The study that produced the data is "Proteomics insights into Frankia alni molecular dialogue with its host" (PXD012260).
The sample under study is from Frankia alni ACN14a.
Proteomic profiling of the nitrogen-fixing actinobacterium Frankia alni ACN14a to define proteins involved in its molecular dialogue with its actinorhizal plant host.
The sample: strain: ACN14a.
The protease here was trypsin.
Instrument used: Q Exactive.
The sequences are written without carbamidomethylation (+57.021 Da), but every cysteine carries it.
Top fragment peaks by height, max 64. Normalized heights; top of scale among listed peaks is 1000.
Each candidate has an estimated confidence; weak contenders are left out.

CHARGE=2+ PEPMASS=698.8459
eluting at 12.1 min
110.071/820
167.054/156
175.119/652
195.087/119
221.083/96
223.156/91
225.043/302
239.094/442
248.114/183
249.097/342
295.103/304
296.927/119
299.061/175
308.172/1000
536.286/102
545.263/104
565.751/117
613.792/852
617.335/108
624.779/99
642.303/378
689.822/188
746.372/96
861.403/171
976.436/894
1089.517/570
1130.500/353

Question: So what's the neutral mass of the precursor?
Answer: In daltons, 1395.677, from (m/z − 1.00728) × 2.

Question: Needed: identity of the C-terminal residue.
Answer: Arginine [R].

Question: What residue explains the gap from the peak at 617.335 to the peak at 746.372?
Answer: The residue matching the gap of 129.037 is glutamate (E), residue mass 129.043.

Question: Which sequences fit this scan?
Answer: LGHLDDEQKADR (secure)

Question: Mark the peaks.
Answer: 110.071 = immonium H; 175.119 = y1; 195.087 = internal-GH; 308.172 = b3; 536.286 = b5; 545.263 = y9++; 613.792 = y10++; 617.335 = y5; 642.303 = y11++; 746.372 = y6; 861.403 = y7; 976.436 = y8; 1089.517 = y9

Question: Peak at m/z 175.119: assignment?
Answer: The ion y1 gives the peak at m/z 175.119; it corresponds to the last residue (R), charge 1+.

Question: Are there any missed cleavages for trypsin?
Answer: 1, located after K9.

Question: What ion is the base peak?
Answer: Assignment for m/z 308.172: b3, i.e. the first 3 residues (LGH), charge 1+.

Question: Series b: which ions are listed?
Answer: b3 and b5.